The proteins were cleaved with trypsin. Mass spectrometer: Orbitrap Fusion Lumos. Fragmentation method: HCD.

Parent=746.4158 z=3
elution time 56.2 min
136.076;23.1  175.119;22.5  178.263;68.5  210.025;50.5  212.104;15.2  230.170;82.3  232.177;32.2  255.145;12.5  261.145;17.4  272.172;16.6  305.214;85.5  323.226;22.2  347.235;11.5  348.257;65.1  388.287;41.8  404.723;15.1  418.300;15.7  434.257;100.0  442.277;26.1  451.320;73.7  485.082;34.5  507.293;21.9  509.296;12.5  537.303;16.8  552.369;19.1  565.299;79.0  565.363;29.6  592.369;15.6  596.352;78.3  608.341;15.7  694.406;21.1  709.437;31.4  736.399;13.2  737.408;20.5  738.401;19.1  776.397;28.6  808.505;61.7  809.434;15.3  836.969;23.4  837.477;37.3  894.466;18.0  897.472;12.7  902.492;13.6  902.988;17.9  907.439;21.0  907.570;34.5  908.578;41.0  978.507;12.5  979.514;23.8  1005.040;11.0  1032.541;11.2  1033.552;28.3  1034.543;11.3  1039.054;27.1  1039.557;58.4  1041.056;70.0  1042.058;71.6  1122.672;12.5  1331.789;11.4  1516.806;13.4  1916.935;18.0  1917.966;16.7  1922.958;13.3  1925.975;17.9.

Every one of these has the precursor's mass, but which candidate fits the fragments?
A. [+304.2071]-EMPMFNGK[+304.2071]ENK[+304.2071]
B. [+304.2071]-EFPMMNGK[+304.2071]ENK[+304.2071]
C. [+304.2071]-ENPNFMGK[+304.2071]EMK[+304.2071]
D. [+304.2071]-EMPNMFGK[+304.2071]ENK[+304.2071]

Option D.

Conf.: secure
Explained peaks:
305.214  intact tag
434.257  b1
451.320  y1
537.303  a2
565.299  b2
565.363  y2
592.369  y5++
694.406  y3
776.397  b4
836.969  y9++
837.477  y9++ isotope
902.492  y10++
902.988  y10++ isotope
907.439  b5